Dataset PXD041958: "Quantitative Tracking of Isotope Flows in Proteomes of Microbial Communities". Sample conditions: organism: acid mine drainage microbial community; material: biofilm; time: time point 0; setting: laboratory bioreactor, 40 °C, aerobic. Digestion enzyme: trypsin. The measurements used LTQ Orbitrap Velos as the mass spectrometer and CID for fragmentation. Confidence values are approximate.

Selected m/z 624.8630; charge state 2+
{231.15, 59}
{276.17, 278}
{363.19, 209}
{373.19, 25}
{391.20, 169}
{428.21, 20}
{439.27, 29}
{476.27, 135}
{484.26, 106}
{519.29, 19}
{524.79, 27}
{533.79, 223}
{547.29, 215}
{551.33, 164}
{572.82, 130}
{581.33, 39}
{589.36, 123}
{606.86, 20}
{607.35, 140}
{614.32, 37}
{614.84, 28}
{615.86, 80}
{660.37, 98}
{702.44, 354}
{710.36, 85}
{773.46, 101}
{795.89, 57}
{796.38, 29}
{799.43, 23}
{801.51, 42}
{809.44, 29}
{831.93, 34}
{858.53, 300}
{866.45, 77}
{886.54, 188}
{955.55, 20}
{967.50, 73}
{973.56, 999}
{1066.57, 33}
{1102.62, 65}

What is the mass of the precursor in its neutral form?
Neutral mass = 2 × (m/z − 1.00728) = 1247.711 Da.

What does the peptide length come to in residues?
The peptide has 11 residues.

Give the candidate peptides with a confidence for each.
FKDGVLLISEK
How sure: very strong, 99%

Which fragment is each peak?
276.17 -> b(2), 363.19 -> y(3), 373.19 -> b(3)-H2O, 391.20 -> b(3), 476.27 -> y(4), 519.29 -> a(5), 547.29 -> b(5), 551.33 -> y(10)++, 589.36 -> y(5), 615.86 -> p-H2O++, 660.37 -> b(6), 702.44 -> y(6), 773.46 -> b(7), 801.51 -> y(7), 858.53 -> y(8), 886.54 -> b(8), 1102.62 -> b(10)